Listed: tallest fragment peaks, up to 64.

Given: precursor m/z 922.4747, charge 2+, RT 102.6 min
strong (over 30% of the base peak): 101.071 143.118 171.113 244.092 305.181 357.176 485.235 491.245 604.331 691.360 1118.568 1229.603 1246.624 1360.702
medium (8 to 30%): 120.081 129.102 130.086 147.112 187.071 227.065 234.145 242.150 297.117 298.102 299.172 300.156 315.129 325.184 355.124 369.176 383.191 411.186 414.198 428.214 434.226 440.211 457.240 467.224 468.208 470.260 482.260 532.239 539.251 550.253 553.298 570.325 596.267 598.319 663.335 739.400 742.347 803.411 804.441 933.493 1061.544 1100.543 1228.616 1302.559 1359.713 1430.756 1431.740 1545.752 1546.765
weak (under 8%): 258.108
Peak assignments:
immonium Q	101.071
y1-H2O+	129.102
y1-NH3+	130.086
a2+	143.118
y1+	147.112
b2+	171.113
internal-DA	187.071
y2+	234.145
internal-LQ	242.150
internal-QD	244.092
internal-QE	258.108
b3+	299.172
internal-DAL	300.156
y3+	305.181
internal-QDA	315.129
internal-LQD	357.176
b4+	414.198
internal-LQDA	428.214
y4+	434.226
a5+	457.240
b5-H2O+	467.224
b5-NH3+	468.208
b5+	485.235
y5+	491.245
a6+	570.325
b6+	598.319
y6+	604.331
y7+	691.360
y8+	804.441
y9+	933.493
y10+	1061.544
y11+	1118.568
y12-H2O+	1228.616
y12-NH3+	1229.603
y12+	1246.624
y13+	1359.713
y14+	1430.756
Likeliest peptide: GLQDALQGQELSLGEASK
Confidence: 0.99
Modified residues: none; Explained intensity: 75%; Bond coverage: 16 of 17; Source protein: Spectrin beta chain, erythrocytic (Sptb, P15508); Location: 1037-1054; Precursor neutral mass: 1842.935 Da; Residues whose order the peaks leave open: G1-L2

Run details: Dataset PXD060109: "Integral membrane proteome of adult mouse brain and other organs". The sample was prepared from Mus musculus. Recorded for this sample: genotype: wild type; material: spleen; extract: integral membrane fraction (carbonate-extracted); time: adult. Proteins were digested with trypsin.